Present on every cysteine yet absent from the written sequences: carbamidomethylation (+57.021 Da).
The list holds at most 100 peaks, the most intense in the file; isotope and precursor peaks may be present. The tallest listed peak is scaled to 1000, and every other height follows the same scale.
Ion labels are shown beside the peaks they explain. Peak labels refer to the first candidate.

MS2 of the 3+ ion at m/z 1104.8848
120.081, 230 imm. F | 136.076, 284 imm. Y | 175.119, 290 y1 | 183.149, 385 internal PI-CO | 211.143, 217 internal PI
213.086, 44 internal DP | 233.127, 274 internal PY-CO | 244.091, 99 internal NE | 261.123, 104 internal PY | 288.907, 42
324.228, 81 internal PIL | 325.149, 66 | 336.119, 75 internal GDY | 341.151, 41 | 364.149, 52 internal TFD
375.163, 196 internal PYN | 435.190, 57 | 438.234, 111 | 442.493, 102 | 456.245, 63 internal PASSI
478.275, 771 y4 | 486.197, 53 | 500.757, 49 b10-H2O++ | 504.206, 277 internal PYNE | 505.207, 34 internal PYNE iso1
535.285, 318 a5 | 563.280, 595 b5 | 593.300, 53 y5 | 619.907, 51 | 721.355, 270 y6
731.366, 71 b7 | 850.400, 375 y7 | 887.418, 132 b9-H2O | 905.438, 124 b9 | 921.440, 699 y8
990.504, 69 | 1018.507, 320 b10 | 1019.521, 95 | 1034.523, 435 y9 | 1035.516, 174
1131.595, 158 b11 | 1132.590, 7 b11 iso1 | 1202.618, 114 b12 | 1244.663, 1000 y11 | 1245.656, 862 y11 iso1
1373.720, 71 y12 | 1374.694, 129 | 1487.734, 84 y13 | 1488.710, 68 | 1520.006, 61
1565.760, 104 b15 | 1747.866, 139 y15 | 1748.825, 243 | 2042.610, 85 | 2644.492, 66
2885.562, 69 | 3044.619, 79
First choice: KGDYVPASSIIATFDPYNEPILAEQDGFVR
Confidence in the match: secure
Other possibilities: -
Chemical formula: C151H226N36O48
Intensity explained: 85%
Protein: DNA-directed RNA polymerase subunit beta' (rpoC, A0AA87NRH8)
Location: 1021-1050
Measured neutral mass: 3311.633 Da

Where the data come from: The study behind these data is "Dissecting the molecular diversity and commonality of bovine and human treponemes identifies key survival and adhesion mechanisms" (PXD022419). The sample: material: cell pellet. Proteins were digested with trypsin. Mass spectrometer: Q Exactive.